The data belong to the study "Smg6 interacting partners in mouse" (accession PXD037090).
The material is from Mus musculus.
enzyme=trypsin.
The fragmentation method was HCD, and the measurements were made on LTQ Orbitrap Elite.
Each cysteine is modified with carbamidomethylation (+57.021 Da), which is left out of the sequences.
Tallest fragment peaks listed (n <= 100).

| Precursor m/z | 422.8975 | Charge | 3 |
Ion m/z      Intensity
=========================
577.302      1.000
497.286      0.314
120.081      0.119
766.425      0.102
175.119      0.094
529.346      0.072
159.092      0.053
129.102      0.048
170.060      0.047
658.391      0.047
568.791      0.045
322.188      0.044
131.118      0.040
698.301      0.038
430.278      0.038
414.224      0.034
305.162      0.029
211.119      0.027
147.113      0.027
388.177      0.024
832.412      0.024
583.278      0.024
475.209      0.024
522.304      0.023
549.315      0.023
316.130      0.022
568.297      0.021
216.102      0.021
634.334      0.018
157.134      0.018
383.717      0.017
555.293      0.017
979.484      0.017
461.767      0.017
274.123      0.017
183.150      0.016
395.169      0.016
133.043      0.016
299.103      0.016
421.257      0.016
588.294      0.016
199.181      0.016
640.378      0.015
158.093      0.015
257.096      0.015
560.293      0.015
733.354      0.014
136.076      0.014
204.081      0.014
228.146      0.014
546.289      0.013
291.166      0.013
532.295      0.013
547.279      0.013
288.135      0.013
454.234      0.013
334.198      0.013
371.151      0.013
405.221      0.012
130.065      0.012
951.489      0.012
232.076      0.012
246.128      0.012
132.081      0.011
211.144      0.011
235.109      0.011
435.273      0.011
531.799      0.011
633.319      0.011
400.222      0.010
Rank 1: ICARPFTVFR
P(correct): 99%
Formula: C58H91N17O13S
Calculated mass: 1265.6703 Da
Mass error: +0.3 ppm
Bonds covered: 8 of 9
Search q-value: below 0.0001
Protein match: Pre-mRNA-splicing factor RBM22 (Rbm22, Q8BHS3)
Protein's organism: Mus musculus
Labelled peaks: 577.302 [y9^2] | 497.286 [y8^2] | 120.081 [Imm-F] | 766.425 [y6] | 175.119 [y1] | 568.791 [y9-NH3^2] | 322.188 [y2] | 305.162 [y2-NH3] | 388.177 [int CAR] | 522.304 [y4] | 568.297 [y9-H2O^2] | 383.717 [y6^2] | 461.767 [y7^2] | 274.123 [b2] | 133.043 [Imm-C(cam)] | 421.257 [y3] | 158.093 [y1-NH3] | 204.081 [int CA-CO] | 228.146 [int AR] | 232.076 [int CA] | 246.128 [a2]